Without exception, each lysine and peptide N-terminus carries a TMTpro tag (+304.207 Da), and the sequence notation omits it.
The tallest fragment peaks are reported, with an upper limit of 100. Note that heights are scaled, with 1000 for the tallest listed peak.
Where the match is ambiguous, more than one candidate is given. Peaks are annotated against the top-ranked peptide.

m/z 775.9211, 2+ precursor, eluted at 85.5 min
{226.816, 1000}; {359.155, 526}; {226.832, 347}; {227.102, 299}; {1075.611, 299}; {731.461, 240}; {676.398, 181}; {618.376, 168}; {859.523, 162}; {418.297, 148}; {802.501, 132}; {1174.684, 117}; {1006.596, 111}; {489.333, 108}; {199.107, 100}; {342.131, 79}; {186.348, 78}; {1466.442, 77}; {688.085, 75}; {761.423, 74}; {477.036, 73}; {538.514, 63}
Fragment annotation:
y3 +PEN	359.155
b1 +I	418.297
b2 +A	489.333
b3 +E	618.376
b4 +L	731.461
b5 +A	802.501
b6 +G	859.523
b7 +F	1006.596
y3-NH3	342.131
b8-H2O	1075.611
b9-H2O	1174.684
internal PE-CO	199.107
internal PE	227.102
ID: IAELAGFSVPEN (0.99)
Chemical formula: C64[13C]7H112N14[15N]2O22 | Share of listed intensity explained: 56% | Observed mass: 1549.828 Da | Specificity: one end was not made by the enzyme | Order not fixed by the main ion series: S8-V9, P10-N12

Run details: Digestion protease: trypsin. The instrument in this experiment was Orbitrap Fusion Lumos.